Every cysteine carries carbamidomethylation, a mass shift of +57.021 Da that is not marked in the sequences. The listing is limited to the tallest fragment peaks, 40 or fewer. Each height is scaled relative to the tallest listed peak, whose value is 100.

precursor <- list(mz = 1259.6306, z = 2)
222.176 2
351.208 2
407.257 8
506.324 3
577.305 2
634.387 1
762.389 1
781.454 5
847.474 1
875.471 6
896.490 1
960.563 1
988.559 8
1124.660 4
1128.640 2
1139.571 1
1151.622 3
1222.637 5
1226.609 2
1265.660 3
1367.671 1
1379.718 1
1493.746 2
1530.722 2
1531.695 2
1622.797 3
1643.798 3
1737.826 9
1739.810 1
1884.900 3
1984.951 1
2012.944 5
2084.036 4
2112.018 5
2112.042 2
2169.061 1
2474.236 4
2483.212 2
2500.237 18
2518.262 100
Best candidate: TSR[+6.0201]PENAIIYNNNEDFQVGQAK[+4.0251] (prob. 99%)
Calculated mass: 2517.2493 Da; Precursor error: -1.1 ppm; Matched intensity: 82%; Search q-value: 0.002; From protein: Transketolase (TKT, P29401); Location: 472-493; Protein's organism: Homo sapiens; Residues the ladder does not order: T1-R3, P4-E5, N6-A7, A21-K22
Matched peaks: y2 = 222.176 | y4 = 407.257 | y5 = 506.324 | y6 = 634.387 | y7 = 781.454 | y8 = 896.490 | y10 = 1139.571 | y12 = 1367.671 | y13 = 1530.722 | y14 = 1643.798 | b3 = 351.208 | b5 = 577.305 | b7 = 762.389 | b8 = 875.471 | b9 = 988.559 | b10 = 1151.622 | b11 = 1265.660 | b12 = 1379.718 | b13 = 1493.746 | b14 = 1622.797 | b15 = 1737.826 | b16 = 1884.900 | b17 = 2012.944 | b18 = 2112.018 | b19 = 2169.061 | a8 = 847.474 | a9 = 960.563 | a17 = 1984.951 | a18 = 2084.036 | p = 2518.262

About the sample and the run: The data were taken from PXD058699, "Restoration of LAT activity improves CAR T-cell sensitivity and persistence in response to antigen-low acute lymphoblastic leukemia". The sample was prepared from Homo sapiens. Digestion enzyme: trypsin. Mass spectrometer: Q Exactive HF-X. Where isotope peaks gave a fragment's charge, it was converted to its singly charged m/z.